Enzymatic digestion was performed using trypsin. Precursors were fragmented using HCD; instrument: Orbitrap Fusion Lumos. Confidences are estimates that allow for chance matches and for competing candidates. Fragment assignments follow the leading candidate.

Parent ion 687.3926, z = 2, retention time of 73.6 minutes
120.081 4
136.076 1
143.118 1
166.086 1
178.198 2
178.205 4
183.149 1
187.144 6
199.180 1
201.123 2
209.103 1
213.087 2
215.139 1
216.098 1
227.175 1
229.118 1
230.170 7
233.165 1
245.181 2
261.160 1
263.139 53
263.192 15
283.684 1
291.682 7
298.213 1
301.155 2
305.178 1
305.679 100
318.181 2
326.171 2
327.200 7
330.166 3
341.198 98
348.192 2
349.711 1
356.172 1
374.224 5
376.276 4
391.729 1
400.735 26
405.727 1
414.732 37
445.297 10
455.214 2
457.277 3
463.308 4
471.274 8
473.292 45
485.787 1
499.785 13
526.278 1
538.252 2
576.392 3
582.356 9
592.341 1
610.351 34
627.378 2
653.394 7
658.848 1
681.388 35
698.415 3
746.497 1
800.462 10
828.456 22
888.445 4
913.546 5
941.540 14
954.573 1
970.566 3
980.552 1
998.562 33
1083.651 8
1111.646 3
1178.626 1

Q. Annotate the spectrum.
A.
- y1 +F, 166.09
- y2 +P, 263.14
- b2 +[+229.1629]-SG, 374.22
- b3 +V, 473.29
- b4 +H, 610.35
- b5 +A, 681.39
- b5++, 341.20
- b6 +F, 828.46
- b6++, 414.73
- b7 +L, 941.54
- b7++, 471.27
- b8 +G, 998.56
- b8++, 499.79
- b9 +I, 1111.65
- b4-H2O, 592.34
- b6-H2O++, 405.73
- b8-H2O, 980.55
- a3, 445.30
- a4, 582.36
- a5, 653.39
- a6, 800.46
- a7, 913.55
- a8, 970.57
- a9, 1083.65
- internal HA, 209.10
- internal FL-CO, 233.17
- internal FL, 261.16
- internal FLG, 318.18
- internal HAF, 356.17
- F immonium, 120.08
- tag ion, 230.17

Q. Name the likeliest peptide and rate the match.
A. [+229.1629]-SGVHAFLGIPF
Confidence: confident, 99%

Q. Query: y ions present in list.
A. y1 and y2.

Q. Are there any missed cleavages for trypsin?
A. None were missed.